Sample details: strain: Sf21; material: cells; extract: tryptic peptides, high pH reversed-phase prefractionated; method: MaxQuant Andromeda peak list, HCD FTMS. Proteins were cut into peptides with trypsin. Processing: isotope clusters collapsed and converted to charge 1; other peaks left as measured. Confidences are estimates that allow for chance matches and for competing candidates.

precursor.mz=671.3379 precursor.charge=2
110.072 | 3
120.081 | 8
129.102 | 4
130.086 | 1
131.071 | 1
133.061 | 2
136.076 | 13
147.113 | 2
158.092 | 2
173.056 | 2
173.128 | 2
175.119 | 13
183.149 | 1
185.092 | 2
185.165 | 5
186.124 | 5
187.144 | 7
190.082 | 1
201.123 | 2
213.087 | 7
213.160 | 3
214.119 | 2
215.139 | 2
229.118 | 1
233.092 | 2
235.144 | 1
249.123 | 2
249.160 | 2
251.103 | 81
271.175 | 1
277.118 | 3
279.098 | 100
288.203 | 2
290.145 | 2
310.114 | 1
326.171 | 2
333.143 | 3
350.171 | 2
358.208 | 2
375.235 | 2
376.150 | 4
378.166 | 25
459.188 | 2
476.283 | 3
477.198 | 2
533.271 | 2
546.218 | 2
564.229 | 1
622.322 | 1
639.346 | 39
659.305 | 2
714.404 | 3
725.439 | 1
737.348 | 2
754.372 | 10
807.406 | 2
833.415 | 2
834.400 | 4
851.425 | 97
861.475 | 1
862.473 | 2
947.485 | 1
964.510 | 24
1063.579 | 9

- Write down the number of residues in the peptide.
  Residues: 11.

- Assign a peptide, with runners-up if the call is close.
  DYVLPDYTSIR
Estimated probability: 99%

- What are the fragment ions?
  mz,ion
175.119,y1
288.203,y2
375.235,y3
476.283,y4
639.346,y5
754.372,y6
851.425,y7
964.510,y8
1063.579,y9
279.098,b2
378.166,b3
158.092,y1-NH3
271.175,y2-NH3
358.208,y3-NH3
622.322,y5-NH3
737.348,y6-NH3
833.415,y7-H2O
834.400,y7-NH3
947.485,y8-NH3
251.103,a2
350.171,a3
173.128,internal-SI-CO
185.092,internal-PD-CO
185.165,internal-VL-CO
201.123,internal-SI
213.087,internal-PD
213.160,internal-VL
326.171,internal-LPD
376.150,internal-PDY
477.198,internal-PDYT
564.229,internal-PDYTS
136.076,Imm-Y

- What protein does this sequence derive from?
  Actin-related protein 6 (LOC118280059, A0A2H1W5Z0, Spodoptera frugiperda), residues 237 to 247 (not unique: other genes encoding it, 1).

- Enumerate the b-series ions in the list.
  b2 and b3.

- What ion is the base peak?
  m/z 279.098 is b2: the first 2 residues (DY), charge 1+.